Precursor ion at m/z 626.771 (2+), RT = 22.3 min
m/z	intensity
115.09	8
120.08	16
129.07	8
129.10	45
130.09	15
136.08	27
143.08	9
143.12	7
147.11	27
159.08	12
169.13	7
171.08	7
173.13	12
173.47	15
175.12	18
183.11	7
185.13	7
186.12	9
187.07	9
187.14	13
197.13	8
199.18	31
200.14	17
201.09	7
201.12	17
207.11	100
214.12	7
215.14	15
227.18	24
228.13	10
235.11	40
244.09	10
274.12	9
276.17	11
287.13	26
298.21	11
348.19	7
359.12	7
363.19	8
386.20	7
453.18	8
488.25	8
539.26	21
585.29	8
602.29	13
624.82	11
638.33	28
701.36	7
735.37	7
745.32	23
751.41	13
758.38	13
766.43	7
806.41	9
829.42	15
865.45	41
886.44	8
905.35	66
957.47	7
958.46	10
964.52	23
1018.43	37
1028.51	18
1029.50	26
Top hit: SFIC[Carbamidomethyl]C[Carbamidomethyl]SSTYK - very high
Modifications: carbamidomethylation on C4 and carbamidomethylation on C5
Chemical formula: C53H81N13O18S2
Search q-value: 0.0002
Order not fixed by the main ion series: S1-F2, S6-Y9
Fragment annotation: {"imm. F": 120.08, "y1-H2O": 129.10, "y1-NH3": 130.09, "imm. Y": 136.08, "y1": 147.11, "a2": 207.11, "b2": 235.11, "b3": 348.19, "y7++": 453.18, "y5": 585.29, "y6": 745.32, "y7": 905.35, "y8": 1018.43}

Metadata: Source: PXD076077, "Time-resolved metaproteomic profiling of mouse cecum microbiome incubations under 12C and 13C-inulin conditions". The digestion used trypsin. MS instrument: Orbitrap Fusion | fragmentation: HCD.